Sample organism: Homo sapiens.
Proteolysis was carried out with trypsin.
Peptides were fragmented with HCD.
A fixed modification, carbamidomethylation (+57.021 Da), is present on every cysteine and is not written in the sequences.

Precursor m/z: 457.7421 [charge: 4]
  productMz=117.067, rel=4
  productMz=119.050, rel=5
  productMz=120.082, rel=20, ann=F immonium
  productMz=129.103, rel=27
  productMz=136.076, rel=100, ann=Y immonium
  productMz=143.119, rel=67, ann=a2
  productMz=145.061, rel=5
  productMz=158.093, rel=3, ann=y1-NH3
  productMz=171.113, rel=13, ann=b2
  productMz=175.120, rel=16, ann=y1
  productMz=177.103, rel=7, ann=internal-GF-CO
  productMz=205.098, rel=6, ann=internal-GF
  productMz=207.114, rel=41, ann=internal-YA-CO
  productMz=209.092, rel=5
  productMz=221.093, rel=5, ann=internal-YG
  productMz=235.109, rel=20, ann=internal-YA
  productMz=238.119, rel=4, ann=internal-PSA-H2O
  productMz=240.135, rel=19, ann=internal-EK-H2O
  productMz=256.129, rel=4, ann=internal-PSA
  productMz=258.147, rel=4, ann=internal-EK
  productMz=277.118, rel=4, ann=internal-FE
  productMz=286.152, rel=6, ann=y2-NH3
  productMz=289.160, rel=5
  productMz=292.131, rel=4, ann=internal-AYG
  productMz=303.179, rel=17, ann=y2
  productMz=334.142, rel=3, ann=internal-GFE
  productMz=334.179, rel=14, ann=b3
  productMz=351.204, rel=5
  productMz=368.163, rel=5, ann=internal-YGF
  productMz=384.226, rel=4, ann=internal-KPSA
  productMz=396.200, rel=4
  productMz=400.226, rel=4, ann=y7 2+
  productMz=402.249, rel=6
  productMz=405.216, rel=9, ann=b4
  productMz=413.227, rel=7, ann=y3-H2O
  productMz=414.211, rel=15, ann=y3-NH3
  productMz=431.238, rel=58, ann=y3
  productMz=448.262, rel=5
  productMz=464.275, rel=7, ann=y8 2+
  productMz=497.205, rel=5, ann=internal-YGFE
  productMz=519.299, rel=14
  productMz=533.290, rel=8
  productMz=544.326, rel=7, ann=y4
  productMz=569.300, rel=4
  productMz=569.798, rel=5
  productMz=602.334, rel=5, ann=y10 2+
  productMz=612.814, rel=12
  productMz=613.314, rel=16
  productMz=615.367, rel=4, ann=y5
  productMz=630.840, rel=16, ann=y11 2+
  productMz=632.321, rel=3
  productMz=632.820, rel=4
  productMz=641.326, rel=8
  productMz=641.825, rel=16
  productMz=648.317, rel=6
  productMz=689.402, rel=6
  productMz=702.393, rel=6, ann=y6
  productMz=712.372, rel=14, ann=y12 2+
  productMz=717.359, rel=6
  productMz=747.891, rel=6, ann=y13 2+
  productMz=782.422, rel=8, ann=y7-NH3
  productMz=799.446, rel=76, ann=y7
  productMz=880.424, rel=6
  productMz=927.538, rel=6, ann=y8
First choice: GIYAYGFEKPSAIQQR (firm, 99%)
PTMs: none; Monoisotopic mass: 1826.9315 Da; Measured neutral mass: 1826.939 Da; Residues whose order the peaks leave open: G1-I2, F7-E8